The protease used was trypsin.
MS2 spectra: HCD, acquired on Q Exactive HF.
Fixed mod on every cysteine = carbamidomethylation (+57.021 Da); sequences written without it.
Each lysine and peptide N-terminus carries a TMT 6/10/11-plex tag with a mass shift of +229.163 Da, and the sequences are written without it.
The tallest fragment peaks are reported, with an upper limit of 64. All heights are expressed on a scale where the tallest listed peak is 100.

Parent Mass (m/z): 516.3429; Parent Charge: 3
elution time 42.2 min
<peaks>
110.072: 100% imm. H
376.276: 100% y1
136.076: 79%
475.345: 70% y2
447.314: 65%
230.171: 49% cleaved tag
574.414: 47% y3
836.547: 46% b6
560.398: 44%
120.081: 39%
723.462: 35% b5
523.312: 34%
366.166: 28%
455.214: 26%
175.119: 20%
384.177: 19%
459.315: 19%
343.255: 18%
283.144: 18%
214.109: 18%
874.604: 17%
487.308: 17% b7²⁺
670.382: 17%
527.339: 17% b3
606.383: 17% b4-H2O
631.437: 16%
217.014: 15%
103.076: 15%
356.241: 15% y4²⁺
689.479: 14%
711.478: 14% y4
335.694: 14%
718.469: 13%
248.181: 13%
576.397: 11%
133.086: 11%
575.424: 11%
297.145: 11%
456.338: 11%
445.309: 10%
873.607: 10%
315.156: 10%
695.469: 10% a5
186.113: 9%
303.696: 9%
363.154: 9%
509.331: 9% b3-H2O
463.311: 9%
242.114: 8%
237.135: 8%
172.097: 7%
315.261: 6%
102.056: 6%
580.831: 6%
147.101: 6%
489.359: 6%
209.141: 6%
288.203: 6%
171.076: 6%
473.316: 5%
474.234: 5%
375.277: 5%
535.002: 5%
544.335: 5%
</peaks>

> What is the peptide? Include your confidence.
PLSPVLHVVK
P(correct): 0.98

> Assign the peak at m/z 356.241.
You are looking at y4²⁺ at m/z 356.241, which corresponds to the last 4 residues (HVVK), charge 2+.

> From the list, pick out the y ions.
y1, y2, y3 and y4.

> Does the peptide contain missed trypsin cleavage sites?
It has none.

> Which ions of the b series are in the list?
b3, b5, b6 and b7.